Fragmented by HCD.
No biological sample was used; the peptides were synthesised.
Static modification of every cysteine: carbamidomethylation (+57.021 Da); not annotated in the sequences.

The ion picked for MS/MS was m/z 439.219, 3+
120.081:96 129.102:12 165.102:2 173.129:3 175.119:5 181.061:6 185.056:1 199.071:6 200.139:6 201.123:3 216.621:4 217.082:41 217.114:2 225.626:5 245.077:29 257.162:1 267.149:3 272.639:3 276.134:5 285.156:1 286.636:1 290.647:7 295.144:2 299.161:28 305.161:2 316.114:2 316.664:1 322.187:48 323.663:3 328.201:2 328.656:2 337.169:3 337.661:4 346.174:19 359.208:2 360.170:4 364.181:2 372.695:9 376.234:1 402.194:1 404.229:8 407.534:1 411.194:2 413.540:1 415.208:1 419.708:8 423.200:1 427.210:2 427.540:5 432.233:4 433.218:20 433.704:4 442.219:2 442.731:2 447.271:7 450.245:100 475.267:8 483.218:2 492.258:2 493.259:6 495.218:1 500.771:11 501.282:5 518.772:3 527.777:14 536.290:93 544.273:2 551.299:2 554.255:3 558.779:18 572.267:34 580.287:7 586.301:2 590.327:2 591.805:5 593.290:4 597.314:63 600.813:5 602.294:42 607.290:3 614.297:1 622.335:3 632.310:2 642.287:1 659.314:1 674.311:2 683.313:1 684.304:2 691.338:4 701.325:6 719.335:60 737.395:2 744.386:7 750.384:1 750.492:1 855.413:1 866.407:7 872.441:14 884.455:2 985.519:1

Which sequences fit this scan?
DEAKGAFFQFR
Reliability: 0.99

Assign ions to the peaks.
450.245 = y3 | 120.081 = Imm-F | 536.290 = y9 2+ | 597.314 = y4 | 719.335 = b7 | 322.187 = y2 | 217.082 = a2 | 572.267 = b6 | 245.077 = b2 | 299.161 = y4 2+ | 433.218 = p-H2O 3+ | 527.777 = y9-NH3 2+ | 872.441 = y7 | 500.771 = y8 2+ | 372.695 = y5 2+ | 404.229 = internal KGAF | 290.647 = y4-NH3 2+ | 580.287 = y4-NH3 | 744.386 = y5 | 866.407 = b8 | 701.325 = b7-H2O | 200.139 = internal AK | 591.805 = y10-H2O 2+ | 600.813 = y10 2+ | 225.626 = y3 2+ | 175.119 = y1 | 276.134 = internal FQ | 691.338 = a7 | 360.170 = b7 2+ | 432.233 = y3-H2O | 433.704 = b8 2+ | 554.255 = b6-H2O | 267.149 = internal FF-CO | 364.181 = y5-NH3 2+ | 316.114 = b3 | 492.258 = y8-NH3 2+ | 544.273 = a6 | 217.114 = y3-NH3 2+ | 305.161 = y2-NH3 | 483.218 = b5-H2O | 295.144 = internal FF | 257.162 = internal AKG | 423.200 = internal FFQ | 286.636 = b6 2+ | 855.413 = y7-NH3

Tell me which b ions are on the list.
b2, b3, b6, b7 and b8.

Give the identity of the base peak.
mz=450.245; ion=y3; description=the last 3 residues (QFR), charge 1+